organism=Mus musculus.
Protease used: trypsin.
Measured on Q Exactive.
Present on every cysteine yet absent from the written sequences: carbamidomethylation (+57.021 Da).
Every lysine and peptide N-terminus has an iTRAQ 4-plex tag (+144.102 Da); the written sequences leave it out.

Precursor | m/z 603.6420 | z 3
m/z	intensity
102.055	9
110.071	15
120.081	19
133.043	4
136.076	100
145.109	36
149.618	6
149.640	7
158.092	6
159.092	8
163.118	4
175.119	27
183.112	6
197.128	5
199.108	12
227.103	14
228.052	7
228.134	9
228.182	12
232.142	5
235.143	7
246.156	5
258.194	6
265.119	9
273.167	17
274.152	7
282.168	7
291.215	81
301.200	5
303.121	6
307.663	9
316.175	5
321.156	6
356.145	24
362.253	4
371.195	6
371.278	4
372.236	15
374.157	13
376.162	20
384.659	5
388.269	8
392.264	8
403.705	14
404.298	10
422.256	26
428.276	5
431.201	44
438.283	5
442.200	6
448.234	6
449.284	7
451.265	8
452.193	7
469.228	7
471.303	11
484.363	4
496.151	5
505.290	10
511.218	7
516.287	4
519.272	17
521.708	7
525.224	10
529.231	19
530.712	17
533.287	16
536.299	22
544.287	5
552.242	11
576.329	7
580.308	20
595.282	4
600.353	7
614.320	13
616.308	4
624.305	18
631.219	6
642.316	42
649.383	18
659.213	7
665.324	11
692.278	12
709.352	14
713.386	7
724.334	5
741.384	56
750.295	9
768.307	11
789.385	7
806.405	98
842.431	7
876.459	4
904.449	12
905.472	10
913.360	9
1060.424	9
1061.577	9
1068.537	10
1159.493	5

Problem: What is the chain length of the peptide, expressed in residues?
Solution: Residues: 13.

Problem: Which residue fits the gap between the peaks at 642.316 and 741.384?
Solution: The gap comes to 99.068. The residue that fits is valine (V), residue mass 99.068.

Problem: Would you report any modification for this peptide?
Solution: No, none.

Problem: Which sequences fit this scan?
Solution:
1. HCSLVYVPEEIYR	0.99

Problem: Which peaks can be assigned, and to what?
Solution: 136.076 immonium Y | 806.405 y6 | 741.384 b5 | 642.316 b4 | 145.109 intact tag | 175.119 y1 | 356.145 internal PEE | 580.308 y4 | 529.231 b3 | 624.305 b4-H2O | 110.071 immonium H | 709.352 y5 | 403.705 y6^2 | 614.320 a4 | 904.449 b6 | 905.472 y7 | 1068.537 y8 | 102.055 immonium E | 265.119 b3^2 | 451.265 y3 | 469.228 internal PEEI | 282.168 b1 | 511.218 b3-H2O | 713.386 a5 | 789.385 y6-NH3 | 321.156 y2-NH3 | 158.092 y1-NH3 | 371.195 b5^2 | 442.200 b2 | 133.043 immonium C(cam)

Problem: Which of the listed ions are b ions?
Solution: b1, b2, b3, b4, b5 and b6.

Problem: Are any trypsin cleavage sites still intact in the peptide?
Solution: None present.

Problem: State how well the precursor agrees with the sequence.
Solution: We calculate m/z 603.6422, so the error is -0.4 ppm.

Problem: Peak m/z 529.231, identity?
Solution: m/z: 529.231 | Ion: b3 | Description: the first 3 residues (HCS), charge 1+